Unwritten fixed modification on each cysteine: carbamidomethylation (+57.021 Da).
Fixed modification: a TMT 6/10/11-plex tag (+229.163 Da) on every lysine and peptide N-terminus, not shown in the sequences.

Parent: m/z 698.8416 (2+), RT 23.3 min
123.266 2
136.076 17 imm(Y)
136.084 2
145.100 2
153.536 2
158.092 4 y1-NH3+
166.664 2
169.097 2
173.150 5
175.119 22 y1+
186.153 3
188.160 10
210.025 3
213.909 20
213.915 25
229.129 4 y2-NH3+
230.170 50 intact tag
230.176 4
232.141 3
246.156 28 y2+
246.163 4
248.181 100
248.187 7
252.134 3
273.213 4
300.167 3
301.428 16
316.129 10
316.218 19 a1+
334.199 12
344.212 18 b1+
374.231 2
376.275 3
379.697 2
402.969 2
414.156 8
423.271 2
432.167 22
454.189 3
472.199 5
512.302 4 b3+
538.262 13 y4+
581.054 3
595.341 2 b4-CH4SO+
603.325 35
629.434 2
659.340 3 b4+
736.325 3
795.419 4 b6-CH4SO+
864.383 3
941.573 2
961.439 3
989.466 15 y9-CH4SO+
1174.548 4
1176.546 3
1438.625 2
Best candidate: NPAM[Oxidation]AEYEAR [99%]
Formula: C56[13C]4H94N15[15N]O20S
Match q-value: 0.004
Order not fixed by the main ion series: P2-A3, A5-E6, Y7-E8

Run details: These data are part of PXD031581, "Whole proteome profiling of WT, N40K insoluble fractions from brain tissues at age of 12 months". The sample analysed here came from Mus musculus. Sample details: run type: fraction series; material: hippocampus; time: 12 months of age; extract: RIPA-insoluble fraction (8 M urea, 2% SDS); tmt mix: wild type and N40K transgenic; fraction: 28. Digest: trypsin. How were the spectra acquired? On Q Exactive HF, using HCD.